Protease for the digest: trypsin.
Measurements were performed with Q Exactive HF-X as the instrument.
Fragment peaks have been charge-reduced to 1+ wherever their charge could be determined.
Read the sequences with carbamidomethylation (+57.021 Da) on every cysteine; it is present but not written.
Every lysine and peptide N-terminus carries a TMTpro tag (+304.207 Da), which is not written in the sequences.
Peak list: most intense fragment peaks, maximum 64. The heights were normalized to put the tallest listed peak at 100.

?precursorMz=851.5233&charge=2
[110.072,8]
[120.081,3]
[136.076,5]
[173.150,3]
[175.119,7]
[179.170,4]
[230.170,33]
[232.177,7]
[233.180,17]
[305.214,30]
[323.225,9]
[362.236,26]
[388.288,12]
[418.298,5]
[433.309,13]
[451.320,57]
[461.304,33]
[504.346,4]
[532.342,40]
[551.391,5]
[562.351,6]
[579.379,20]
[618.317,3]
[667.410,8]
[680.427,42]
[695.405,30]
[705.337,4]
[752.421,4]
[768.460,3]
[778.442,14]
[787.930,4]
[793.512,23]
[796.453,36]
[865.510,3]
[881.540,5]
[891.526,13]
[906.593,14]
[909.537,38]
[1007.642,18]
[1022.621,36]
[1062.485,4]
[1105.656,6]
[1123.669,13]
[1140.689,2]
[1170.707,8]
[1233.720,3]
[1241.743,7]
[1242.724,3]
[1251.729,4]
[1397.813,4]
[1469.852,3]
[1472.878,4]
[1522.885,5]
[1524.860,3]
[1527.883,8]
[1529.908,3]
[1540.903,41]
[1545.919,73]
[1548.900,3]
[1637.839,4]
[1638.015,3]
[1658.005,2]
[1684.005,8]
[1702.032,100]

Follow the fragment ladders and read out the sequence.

With m/z 851.5233 and charge 2+, the precursor has a neutral mass of 1701.032 Da.

The y-ion series, read from the C-terminus, with a start of 19.018 (water plus a proton):
y1 451.320: +432.302 = K(+304.21)
y2 579.379: +128.059 = Q
y3 680.427: +101.048 = T
y4 793.512: +113.085 = L/I
y5 906.593: +113.081 = L/I
y6 1007.642: +101.049 = T
y7 1170.707: +163.065 = Y
y8 1241.743: +71.036 = A
Remaining mass between the last y ion and MH+: 460.30 = a gap (could be R, or G + V, after taking off the terminal +304.21, in either order)

With a proton (1.007) as the starting point, the b ladder from the N-terminus reads:
b1 362.236: +361.229 = G with the terminal +304.21
b2 461.304: +99.068 = V
b3 532.342: +71.038 = A
b4 695.405: +163.063 = Y
b5 796.453: +101.048 = T
b6 909.537: +113.084 = L/I
b7 1022.621: +113.084 = L/I
b8 1123.669: +101.048 = T
b9 1251.729: +128.060 = Q
MH+ - H2O - last b ion: 432.30 = K(+304.21)

Peptide matched to the spectrum: GVAYTLLTQK, computed mass 1701.032 Da. These steps cannot tell L from I.

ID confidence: 99%
Assigned peaks: 1702.032 -> precursor, 451.320 -> y1, 680.427 -> y3, 532.342 -> b3, 909.537 -> b6, 1022.621 -> b7, 796.453 -> b5, 461.304 -> b2, 305.214 -> tag ion, 695.405 -> b4, 362.236 -> b1, 793.512 -> y4, 579.379 -> y2, 1007.642 -> y6, 778.442 -> b5-H2O, 906.593 -> y5, 891.526 -> b6-H2O, 433.309 -> a2, 1123.669 -> b8, 667.410 -> a4, 1170.707 -> y7, 1241.743 -> y8, 1105.656 -> b8-H2O, 562.351 -> y2-NH3, 881.540 -> a6, 136.076 -> imm Y, 1251.729 -> b9, 504.346 -> a3, 768.460 -> a5, 1233.720 -> b9-H2O